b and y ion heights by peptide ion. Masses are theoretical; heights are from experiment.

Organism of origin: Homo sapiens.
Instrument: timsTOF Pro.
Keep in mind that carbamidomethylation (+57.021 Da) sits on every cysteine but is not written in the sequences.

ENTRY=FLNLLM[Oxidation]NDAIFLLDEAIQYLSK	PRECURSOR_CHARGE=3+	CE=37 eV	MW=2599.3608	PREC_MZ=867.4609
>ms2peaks
[1308.666,38%] (b11) | [1292.710,16%] (y11) | [1179.626,16%] (y10) | [1161.597,55%] (b10) | [1066.542,44%] (y9)
[1048.513,57%] (b9) | [977.476,62%] (b8) | [951.515,41%] (y8) | [869.967,85%] (y15++) | [862.449,49%] (b7)
[822.472,60%] (y7) | [751.435,100%] (y6) | [748.406,49%] (b6) | [646.858,13%] (y11++) | [638.351,14%] (y5)
[510.292,54%] (y4) | [375.203,89%] (b3) | [261.160,98%] (b2)
//

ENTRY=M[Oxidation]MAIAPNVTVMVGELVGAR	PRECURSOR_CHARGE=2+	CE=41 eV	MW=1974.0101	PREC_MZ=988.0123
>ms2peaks
[1441.783,59%] (y14) | [1331.652,100%] (b13) | [1230.688,73%] (y12) | [1044.522,34%] (b10) | [1030.571,77%] (y10)
[844.406,59%] (b8) | [800.462,47%] (y8) | [701.394,60%] (y7) | [534.241,67%] (b5) | [515.330,96%] (y5)
[463.204,91%] (b4) | [402.246,69%] (y4) | [350.120,90%] (b3)
//

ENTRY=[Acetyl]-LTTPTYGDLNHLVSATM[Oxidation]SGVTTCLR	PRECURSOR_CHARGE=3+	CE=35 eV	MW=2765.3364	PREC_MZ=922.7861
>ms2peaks
[1059.015,84%] (b20++) | [1024.499,36%] (y19++) | [980.970,100%] (b18++) | [938.474,55%] (y17++) | [937.454,50%] (b17++)
[893.451,52%] (y8) | [813.412,59%] (b15++) | [806.419,33%] (y7) | [749.397,71%] (y6) | [734.378,47%] (b13++)
[650.329,71%] (y5) | [549.281,45%] (y4) | [288.203,67%] (y2)
//

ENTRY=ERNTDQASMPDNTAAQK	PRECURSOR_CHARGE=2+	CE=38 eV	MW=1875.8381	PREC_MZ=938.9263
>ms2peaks
[1033.437,66%] (b9) | [975.456,52%] (y9) | [844.416,52%] (y8) | [744.327,91%] (b6) | [346.208,100%] (y3)
//

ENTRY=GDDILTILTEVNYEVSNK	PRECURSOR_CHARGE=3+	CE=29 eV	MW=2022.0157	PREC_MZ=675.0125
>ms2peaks
[1081.516,45%] (y9) | [853.405,37%] (y7) | [739.362,55%] (y6) | [728.383,68%] (b7) | [615.298,24%] (b6)
[576.299,45%] (y5) | [476.740,68%] (y8++) | [447.256,79%] (y4) | [401.167,72%] (b4) | [288.083,100%] (b3)
//

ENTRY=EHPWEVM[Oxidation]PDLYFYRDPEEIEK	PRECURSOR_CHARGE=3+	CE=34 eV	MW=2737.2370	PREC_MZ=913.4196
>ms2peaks
[1296.573,45%] (b20++) | [1236.575,60%] (y19++) | [1137.467,28%] (b9) | [1110.988,36%] (b17++) | [1030.488,7%] (y16++)
[1015.505,41%] (y8) | [997.941,66%] (b15++) | [980.953,41%] (y15++) | [925.387,31%] (b7) | [907.436,6%] (y14++)
[862.377,46%] (b13++) | [859.404,39%] (y7) | [801.396,82%] (y12++) | [778.352,46%] (b6) | [744.377,63%] (y6)
[679.283,100%] (b5) | [550.241,40%] (b4) | [518.282,26%] (y4) | [364.162,53%] (b3) | [276.155,56%] (y2)
[267.109,55%] (b2)
//

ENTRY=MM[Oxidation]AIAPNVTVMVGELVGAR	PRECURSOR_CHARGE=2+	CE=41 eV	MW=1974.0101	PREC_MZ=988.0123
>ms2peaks
[1512.820,32%] (y15) | [1441.783,31%] (y14) | [1274.630,39%] (b12) | [1230.688,46%] (y12) | [1131.619,22%] (y11)
[1044.522,37%] (b10) | [1030.571,45%] (y10) | [931.503,77%] (y9) | [800.462,36%] (y8) | [745.337,47%] (b7)
[701.394,51%] (y7) | [644.373,21%] (y6) | [631.294,74%] (b6) | [534.241,33%] (b5) | [463.204,100%] (b4)
[402.246,65%] (y4) | [350.120,16%] (b3) | [303.178,67%] (y3)
//

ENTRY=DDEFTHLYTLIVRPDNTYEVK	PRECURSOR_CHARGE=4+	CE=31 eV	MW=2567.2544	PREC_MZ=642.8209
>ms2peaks
[1603.812,14%] (b13) | [1235.558,17%] (b10) | [1220.627,10%] (y10) | [1122.474,43%] (b9) | [1121.559,17%] (y9)
[1105.086,30%] (y18++) | [1031.552,9%] (y17++) | [1021.426,15%] (b8) | [1015.995,25%] (b17++) | [981.028,34%] (y16++)
[965.471,25%] (b16++) | [965.457,15%] (y8) | [912.499,23%] (y15++) | [908.449,35%] (b15++) | [858.363,7%] (b7)
[855.957,56%] (y14++) | [850.936,26%] (b14++) | [774.425,89%] (y13++) | [753.378,33%] (y6) | [745.279,33%] (b6)
[723.901,8%] (y12++) | [667.359,88%] (y11++) | [639.335,74%] (y5) | [610.817,32%] (y10++) | [608.220,47%] (b5)
[561.741,24%] (b9++) | [561.283,32%] (y9++) | [538.287,29%] (y4) | [483.232,20%] (y8++) | [377.193,41%] (y6++)
[375.224,7%] (y3) | [360.104,100%] (b3) | [246.181,43%] (y2) | [231.061,47%] (b2)
//